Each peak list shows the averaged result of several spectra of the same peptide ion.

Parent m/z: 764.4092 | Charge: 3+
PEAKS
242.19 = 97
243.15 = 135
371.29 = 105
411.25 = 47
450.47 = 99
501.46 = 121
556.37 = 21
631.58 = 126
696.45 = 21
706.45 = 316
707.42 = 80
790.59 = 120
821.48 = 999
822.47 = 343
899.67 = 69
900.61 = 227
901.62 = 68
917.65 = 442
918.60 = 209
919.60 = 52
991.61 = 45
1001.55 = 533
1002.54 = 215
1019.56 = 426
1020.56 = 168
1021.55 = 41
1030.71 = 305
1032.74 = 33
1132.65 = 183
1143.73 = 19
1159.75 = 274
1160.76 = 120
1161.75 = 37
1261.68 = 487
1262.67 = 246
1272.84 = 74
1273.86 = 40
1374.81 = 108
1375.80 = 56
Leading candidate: RTSVFDDPTLEIQELTSVIK
Estimated confidence: probable
Modified residues: none
Elemental formula: C101H167N25O35
Matched intensity: 84%
Cleavages seen: 6 of 19
Stretches of unproven order: R1-D6, P8-T9, Q13-K20
Explained peaks: y2-H2O at 242.19, b7^2 at 411.25, b9-H2O^2 at 501.46, b11^2 at 631.58, b6 at 706.45, b6+i at 707.42, b7 at 821.48, b7+i at 822.47, y8-H2O at 899.67, y8-NH3 at 900.61, y8-NH3+i at 901.62, y8 at 917.65, a9 at 991.61, b9-H2O at 1001.55, b9 at 1019.56, b9+i at 1020.56, y9 at 1030.71, b10 at 1132.65, y10 at 1159.75, y10+i at 1160.76, b11 at 1261.68, b11+i at 1262.67, y11 at 1272.84, y11+i at 1273.86, b12 at 1374.81, b12+i at 1375.80

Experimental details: Organism(s): Zea mays. Fragmentation = HCD. Fragments were measured at unit resolution, so match them within 0.5 m/z.